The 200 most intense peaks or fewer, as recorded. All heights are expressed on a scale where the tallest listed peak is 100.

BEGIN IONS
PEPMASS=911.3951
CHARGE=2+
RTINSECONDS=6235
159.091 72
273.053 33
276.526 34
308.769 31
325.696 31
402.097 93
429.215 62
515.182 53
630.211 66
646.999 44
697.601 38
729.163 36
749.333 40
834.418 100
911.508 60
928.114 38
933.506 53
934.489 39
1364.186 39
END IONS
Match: C(pyrocam)EELDMQVTTLQDEK
Reliability: 40%
Runners-up: none
Fragment ions: b2 (273.05); b3 (402.10); b4 (515.18); b5 (630.21); y7 (834.42); y8 (933.51)

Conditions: Species of origin: Homo sapiens. Protease for the digest: trypsin. Instrument of acquisition: Orbitrap Fusion Lumos.